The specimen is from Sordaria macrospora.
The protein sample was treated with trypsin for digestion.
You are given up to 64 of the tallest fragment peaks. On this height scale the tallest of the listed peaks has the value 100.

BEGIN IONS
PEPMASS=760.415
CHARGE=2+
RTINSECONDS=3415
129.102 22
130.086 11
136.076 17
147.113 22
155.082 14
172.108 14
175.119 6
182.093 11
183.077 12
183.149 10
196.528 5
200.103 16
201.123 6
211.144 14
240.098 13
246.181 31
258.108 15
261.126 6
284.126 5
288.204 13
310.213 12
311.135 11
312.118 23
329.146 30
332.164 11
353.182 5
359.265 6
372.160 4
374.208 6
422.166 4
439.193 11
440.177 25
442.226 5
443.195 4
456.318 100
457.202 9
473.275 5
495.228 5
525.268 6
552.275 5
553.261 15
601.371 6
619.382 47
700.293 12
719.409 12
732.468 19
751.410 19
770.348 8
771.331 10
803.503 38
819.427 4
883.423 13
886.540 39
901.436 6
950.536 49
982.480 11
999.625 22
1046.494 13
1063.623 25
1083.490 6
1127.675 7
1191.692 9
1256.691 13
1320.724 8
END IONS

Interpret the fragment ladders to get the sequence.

Precursor: m/z 760.415; charge: 2+; neutral mass: 1518.815 Da.

y series, C-terminal residue first, counted from water plus a proton (19.018):
y1 147.113: +128.095 = K
y2 246.181: +99.068 = V
y3 359.265: +113.084 = L/I
y4 456.318: +97.053 = P
y5 619.382: +163.064 = Y
y6 732.468: +113.086 = L/I
y7 803.503: +71.035 = A
y8 950.536: +147.033 = M(+15.99)
y9 1063.623: +113.087 = L/I
y10 1191.692: +128.069 = Q
y11 1320.724: +129.032 = E
How far from the last y ion to MH+? 199.10 = a gap that may be A + Q (this step gives no order)

b ions in order from the N-terminus, measured from a proton (1.007):
b2 200.103: +199.096 = a gap that may be A + Q (this step gives no order)
b3 329.146: +129.043 = E
b4 457.202: +128.056 = Q

What the steps support is <gap 199.096>EQLM(+15.99)ALYPLVK; they leave the rest open. Leu and Ile weigh the same, so both are written L.

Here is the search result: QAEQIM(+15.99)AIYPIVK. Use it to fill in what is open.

QA weighs 199.096, for the gap of 199.096.
Its calculated mass is 1518.812 Da, and the precursor gives 1518.815.

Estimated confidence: 0.99
Ions assigned: 147.113 -> y1+, 246.181 -> y2+, 359.265 -> y3+, 456.318 -> y4+, 619.382 -> y5+, 732.468 -> y6+, 803.503 -> y7+, 950.536 -> y8+, 1063.623 -> y9+, 1191.692 -> y10+, 1320.724 -> y11+, 200.103 -> b2+, 329.146 -> b3+, 457.202 -> b4+, 129.102 -> y1-H2O+, 130.086 -> y1-NH3+, 886.540 -> y8-CH4SO+, 999.625 -> y9-CH4SO+, 1127.675 -> y10-CH4SO+, 182.093 -> b2-H2O+, 183.077 -> b2-NH3+, 311.135 -> b3-H2O+, 312.118 -> b3-NH3+, 439.193 -> b4-H2O+, 440.177 -> b4-NH3+, 552.275 -> b5-H2O+, 553.261 -> b5-NH3+, 700.293 -> b6-NH3+, 770.348 -> b7-H2O+, 771.331 -> b7-NH3+, 1046.494 -> b9-H2O+, 172.108 -> a2+, 751.410 -> precursor-H2O++, 183.149 -> PI-CO internal, 211.144 -> PI internal, 240.098 -> EQ-H2O internal, 258.108 -> EQ internal, 261.126 -> IM(+15.99) internal, 310.213 -> PIV internal, 332.164 -> IM(+15.99)A internal, 374.208 -> IYP internal, 473.275 -> YPIV internal, 495.228 -> M(+15.99)AIY internal, 136.076 -> imm(Y)